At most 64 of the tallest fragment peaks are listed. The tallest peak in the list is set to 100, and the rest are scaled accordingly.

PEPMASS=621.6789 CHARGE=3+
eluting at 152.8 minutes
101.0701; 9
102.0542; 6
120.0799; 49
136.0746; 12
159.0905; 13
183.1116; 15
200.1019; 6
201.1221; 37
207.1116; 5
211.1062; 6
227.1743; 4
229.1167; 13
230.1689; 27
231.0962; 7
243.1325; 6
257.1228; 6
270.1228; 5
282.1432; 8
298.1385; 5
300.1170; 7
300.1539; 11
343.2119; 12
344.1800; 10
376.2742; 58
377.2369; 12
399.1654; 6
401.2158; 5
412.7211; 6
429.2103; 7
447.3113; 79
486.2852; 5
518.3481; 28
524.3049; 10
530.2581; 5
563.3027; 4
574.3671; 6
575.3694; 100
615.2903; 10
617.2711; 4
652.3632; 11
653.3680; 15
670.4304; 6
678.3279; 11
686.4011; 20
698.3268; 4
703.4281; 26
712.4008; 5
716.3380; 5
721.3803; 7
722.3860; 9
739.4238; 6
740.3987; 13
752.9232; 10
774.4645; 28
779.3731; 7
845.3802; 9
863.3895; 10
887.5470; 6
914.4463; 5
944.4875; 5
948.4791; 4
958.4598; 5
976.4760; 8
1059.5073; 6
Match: EVAFWTELLAQGAAK(tmt)
P(correct): 99%
Other possibilities: none in contention
Mods: a TMT 6/10/11-plex tag on K15
Formula: C84[13C]4H136N19[15N]O24
Calculated mass: 1862.0141 Da
Share of listed intensity explained: 73%
Cleavages seen: 10 of 14
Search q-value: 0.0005
Residues the ladder does not order: E1-V2, F4-E7
Marked peaks: 101.0701 = imm. Q | 102.0542 = a1 | 120.0799 = imm. F | 159.0905 = imm. W | 200.1019 = internal AQ | 201.1221 = a2 | 211.1062 = b2-H2O | 227.1743 = internal LL | 229.1167 = b2 | 230.1689 = whole tag | 231.0962 = internal TE | 243.1325 = internal EL | 257.1228 = internal AQG | 282.1432 = b3-H2O | 300.1539 = b3 | 344.1800 = internal TEL | 376.2742 = y1 | 429.2103 = b4-H2O | 447.3113 = y2 | 518.3481 = y3 | 530.2581 = internal WTEL | 575.3694 = y4 | 615.2903 = b5-H2O | 686.4011 = y5-NH3 | 703.4281 = y5 | 716.3380 = b6-H2O | 774.4645 = y6 | 845.3802 = b7-H2O | 863.3895 = b7 | 887.5470 = y7 | 948.4791 = a8 | 958.4598 = b8-H2O | 976.4760 = b8

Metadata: Derived from Felis catus. Experimental condition: material: kidney cortex. Digestion protease: trypsin. Instrument of acquisition: Orbitrap Fusion Lumos.